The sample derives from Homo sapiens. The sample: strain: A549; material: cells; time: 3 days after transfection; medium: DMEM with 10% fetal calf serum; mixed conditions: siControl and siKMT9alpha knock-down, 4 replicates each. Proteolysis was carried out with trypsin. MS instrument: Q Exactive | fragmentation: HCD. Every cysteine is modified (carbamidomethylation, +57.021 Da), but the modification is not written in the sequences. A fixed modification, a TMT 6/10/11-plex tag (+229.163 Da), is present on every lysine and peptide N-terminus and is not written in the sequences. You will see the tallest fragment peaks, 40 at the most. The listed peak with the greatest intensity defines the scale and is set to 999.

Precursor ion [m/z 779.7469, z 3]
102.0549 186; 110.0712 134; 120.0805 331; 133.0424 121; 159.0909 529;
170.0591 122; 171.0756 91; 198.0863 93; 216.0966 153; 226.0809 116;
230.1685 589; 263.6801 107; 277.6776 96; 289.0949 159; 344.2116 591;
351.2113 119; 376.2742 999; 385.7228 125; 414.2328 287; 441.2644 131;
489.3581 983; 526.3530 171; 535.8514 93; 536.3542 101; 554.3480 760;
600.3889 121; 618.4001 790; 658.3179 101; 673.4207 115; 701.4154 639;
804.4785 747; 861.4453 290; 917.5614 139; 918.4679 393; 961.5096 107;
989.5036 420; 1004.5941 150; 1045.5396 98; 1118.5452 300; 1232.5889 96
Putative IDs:
1) NPLFCGAENTSLWELK, 0.99
Modified residues: only the fixed ones | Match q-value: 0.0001 | Residues the ladder does not order: none
Peak labels:
ion	m/z
E immonium	102.0549
F immonium	120.0805
C(cam) immonium	133.0424
W immonium	159.0909
internal-NT-H2O	198.0863
internal-NT	216.0966
intact tag	230.1685
internal-CGA	289.0949
b1+	344.2116
y1+	376.2742
b2+	441.2644
y2+	489.3581
a3+	526.3530
b3+	554.3480
y3-H2O+	600.3889
y3+	618.4001
a4+	673.4207
b4+	701.4154
y4+	804.4785
b5+	861.4453
y5+	917.5614
b6+	918.4679
a7+	961.5096
b7+	989.5036
y6+	1004.5941
b8+	1118.5452
b9+	1232.5889